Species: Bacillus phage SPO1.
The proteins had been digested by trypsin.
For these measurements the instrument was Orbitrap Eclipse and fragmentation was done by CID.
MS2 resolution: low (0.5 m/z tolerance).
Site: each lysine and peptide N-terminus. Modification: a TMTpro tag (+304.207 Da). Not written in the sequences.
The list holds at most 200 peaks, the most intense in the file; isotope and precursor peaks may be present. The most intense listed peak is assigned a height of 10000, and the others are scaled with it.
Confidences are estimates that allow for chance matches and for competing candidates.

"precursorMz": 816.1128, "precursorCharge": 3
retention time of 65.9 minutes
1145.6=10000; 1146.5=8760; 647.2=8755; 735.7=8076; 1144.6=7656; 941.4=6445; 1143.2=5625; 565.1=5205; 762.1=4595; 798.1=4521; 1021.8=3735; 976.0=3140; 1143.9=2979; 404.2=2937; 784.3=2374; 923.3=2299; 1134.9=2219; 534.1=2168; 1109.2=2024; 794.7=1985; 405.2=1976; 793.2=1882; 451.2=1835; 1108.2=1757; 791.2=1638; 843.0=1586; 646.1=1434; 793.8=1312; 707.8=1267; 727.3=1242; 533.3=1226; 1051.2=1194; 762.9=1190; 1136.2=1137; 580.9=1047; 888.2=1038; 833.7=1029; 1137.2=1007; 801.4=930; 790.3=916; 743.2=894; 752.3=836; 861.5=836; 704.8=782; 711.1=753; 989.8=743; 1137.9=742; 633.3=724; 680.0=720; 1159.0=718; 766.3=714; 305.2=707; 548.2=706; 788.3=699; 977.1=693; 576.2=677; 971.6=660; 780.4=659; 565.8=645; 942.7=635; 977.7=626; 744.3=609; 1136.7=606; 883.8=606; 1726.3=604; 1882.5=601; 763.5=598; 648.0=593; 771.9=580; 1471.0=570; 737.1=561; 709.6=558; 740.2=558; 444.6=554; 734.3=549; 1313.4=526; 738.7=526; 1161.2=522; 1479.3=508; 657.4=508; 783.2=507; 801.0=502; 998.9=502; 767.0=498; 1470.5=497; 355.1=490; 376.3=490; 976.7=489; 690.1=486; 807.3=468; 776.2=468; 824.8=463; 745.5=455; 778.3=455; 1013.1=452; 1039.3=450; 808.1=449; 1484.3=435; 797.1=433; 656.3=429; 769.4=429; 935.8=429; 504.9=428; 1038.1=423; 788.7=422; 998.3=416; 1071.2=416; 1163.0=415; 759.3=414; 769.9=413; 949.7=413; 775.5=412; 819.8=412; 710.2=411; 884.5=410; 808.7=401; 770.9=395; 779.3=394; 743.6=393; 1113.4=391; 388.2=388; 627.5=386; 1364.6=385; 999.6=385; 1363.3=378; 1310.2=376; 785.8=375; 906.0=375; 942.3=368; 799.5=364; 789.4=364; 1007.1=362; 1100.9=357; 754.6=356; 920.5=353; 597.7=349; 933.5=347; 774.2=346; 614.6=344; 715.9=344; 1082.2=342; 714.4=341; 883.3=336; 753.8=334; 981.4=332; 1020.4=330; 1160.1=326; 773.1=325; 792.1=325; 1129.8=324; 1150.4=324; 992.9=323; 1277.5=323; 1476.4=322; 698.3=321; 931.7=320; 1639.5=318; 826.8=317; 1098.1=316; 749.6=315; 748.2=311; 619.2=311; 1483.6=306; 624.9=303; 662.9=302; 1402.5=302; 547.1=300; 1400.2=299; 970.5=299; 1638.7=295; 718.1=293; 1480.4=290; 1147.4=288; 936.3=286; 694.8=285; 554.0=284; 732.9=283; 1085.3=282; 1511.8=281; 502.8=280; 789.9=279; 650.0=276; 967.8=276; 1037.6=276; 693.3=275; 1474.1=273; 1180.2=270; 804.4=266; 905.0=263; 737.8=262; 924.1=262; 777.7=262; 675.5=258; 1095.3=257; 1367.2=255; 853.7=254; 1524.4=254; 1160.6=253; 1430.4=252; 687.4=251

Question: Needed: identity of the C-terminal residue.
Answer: Lysine [K].

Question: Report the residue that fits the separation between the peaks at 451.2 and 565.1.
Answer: Spacing 113.9 -> asparagine (N), residue mass 114.0.

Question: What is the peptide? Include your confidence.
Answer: {"VTAGEVDKDDQDNK": 0.99}

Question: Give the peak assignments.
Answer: 451.2 [y1], 565.1 [y2], 923.3 [y5], 735.7 [y7 2+], 793.2 [y8 2+], 843.0 [y9 2+], 1021.8 [y13 2+], 404.2 [b1], 576.2 [b3], 861.5 [b6], 976.0 [b7], 1638.7 [b10], 941.4 [b12 2+], 790.3 [y4-H2O], 791.2 [y4-NH3], 784.3 [y8-H2O 2+], 833.7 [y9-H2O 2+], 727.3 [y7-NH3 2+ or y7-H2O 2+], 762.1 [b5 or b9 2+], 792.1 [y4-NH3 isotope], 924.1 [y5 isotope]

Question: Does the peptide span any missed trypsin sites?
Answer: The sequence shows 1: after K8.

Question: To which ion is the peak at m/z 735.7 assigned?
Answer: The ion y7 2+ accounts for m/z 735.7: the last 7 residues (KDDQDNK), charge 2+.

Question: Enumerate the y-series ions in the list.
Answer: y1, y2, y5, y7, y8, y9 and y13.

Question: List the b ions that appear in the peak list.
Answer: b1, b3, b6, b7, b10 and b12.